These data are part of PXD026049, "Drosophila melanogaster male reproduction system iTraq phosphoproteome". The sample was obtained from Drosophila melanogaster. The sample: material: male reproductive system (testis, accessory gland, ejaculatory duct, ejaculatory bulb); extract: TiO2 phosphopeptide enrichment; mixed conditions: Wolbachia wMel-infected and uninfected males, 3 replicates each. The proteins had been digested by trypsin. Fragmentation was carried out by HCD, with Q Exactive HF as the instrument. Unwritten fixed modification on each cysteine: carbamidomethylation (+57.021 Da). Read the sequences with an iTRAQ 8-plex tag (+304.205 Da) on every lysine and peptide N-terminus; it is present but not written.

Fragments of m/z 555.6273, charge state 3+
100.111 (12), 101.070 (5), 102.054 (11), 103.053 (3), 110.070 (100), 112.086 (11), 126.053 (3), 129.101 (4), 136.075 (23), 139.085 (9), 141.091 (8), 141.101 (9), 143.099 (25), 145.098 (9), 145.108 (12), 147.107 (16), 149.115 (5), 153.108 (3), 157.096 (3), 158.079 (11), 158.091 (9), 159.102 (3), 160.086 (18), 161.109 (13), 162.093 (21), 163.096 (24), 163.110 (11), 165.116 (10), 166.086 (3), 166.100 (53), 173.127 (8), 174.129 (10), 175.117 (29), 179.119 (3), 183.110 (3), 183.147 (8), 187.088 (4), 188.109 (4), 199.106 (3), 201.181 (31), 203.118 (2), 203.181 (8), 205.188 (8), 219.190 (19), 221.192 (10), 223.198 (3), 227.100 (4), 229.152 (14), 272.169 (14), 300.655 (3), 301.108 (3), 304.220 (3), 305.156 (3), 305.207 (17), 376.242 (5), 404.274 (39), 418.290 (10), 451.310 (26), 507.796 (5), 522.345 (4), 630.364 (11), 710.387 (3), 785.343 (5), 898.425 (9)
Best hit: VPEHLNDAYFR
Confidence: fairly confident
Alternatives: -
Elemental formula: C69[13C]7H113N20[15N]O21 | Error: -1.5 ppm | Bonds covered: 5 of 10 | Protein match: Large ribosomal subunit protein eL6 (RpL6, Q9V9W3) | Species: Drosophila melanogaster | Observed mass: 1663.860 Da
Peaks accounted for:
- 102.054: imm E
- 110.070: imm H
- 112.086: imm R-NH3
- 136.075: imm Y
- 158.091: y_1-NH3
- 175.117: y_1
- 301.108: int(NDA)
- 305.156: y_2-NH3
- 305.207: intact tag
- 404.274: b_1
- 630.364: b_3
- 785.343: y_6
- 898.425: y_7